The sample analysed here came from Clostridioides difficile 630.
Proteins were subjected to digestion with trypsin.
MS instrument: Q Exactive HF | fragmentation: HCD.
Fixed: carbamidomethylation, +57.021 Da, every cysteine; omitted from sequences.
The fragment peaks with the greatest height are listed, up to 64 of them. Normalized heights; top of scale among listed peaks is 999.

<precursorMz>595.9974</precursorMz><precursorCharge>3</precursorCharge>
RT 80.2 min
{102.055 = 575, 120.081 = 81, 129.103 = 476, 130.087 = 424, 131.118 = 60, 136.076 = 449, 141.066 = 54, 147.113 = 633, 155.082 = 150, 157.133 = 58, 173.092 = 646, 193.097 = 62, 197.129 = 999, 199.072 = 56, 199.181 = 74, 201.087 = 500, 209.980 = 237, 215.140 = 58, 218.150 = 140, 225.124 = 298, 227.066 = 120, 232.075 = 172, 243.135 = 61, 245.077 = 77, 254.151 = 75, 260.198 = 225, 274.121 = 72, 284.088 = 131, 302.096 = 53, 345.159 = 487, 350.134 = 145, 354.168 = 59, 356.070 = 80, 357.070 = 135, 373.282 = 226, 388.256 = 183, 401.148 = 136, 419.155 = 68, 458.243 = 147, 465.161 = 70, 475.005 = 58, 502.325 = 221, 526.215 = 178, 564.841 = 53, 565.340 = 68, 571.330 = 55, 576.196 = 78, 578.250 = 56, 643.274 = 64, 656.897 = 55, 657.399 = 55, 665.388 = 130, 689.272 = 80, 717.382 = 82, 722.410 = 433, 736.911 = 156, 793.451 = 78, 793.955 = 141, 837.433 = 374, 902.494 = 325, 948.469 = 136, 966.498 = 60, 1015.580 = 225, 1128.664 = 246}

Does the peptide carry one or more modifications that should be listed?
No, none.

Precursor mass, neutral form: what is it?
From (m/z − 1.00728) × 3 we get 1784.970 Da.

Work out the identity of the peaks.
102.06 (immonium E); 129.10 (y1-H2O); 130.09 (y1-NH3); 147.11 (y1); 173.09 (a2); 201.09 (b2); 218.15 (y2); 345.16 (LCA internal); 388.26 (y4); 458.24 (LCAI internal); 564.84 (y11 2+); 565.34 (y11 2+ 13C); 656.90 (y13 2+); 657.40 (y13 2+ 13C); 717.38 (y7); 736.91 (y14 2+); 793.45 (y15 2+); 793.96 (y15 2+ 13C); 902.49 (y9); 1015.58 (y10); 1128.66 (y11)

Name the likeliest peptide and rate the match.
AELCAILLGKDVDGLAK
Confidence: firm
Other possibilities: none found

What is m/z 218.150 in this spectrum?
m/z: 218.150 | Ion: y2 | Description: the last 2 residues (AK), charge 1+

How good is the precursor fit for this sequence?
m/z calculated: 595.9975. Resulting error: -0.1 ppm.

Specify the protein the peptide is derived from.
Alpha-subunit of electron transfer flavoprotein (etfA1, Q188I8), residues 44 to 60.